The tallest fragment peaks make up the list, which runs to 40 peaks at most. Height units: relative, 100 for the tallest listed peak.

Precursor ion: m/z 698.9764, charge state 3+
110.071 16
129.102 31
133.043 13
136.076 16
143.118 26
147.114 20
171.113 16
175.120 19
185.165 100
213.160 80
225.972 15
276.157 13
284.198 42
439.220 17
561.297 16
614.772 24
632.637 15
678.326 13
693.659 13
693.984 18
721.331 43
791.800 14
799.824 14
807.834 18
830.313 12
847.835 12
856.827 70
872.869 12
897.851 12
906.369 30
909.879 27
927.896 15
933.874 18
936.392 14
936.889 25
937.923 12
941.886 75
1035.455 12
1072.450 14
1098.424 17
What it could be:
1. VLAVNQENEHMM(+15.99)EDYEK (prob. 0.80)
2. VLAVNQENEHM(+15.99)MEDYEK (prob. 0.15)
The site of the modification is ambiguous.
Measured neutral mass: 2093.907 Da
Labelled peaks under the best match:
m/z 110.071: imm(H)
m/z 129.102: y1-H2O
m/z 136.076: imm(Y)
m/z 143.118: int. AV-CO
m/z 147.114: y1
m/z 171.113: int. AV
m/z 185.165: a2
m/z 213.160: b2
m/z 276.157: y2
m/z 284.198: b3
m/z 439.220: y3
m/z 847.835: y13-H2O^2
m/z 856.827: y13^2
m/z 897.851: y14-NH3^2
m/z 906.369: y14^2
m/z 941.886: y15^2
m/z 1098.424: y8

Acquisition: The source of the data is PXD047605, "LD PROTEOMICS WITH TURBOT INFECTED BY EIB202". The sample originates from Scophthalmus maximus. Recorded for this sample: material: liver lipid droplets; time: 48 hours post-injection; treatment: PBS injection (control). Enzyme: trypsin. The instrument in this experiment was Q Exactive HF; ions were fragmented by HCD.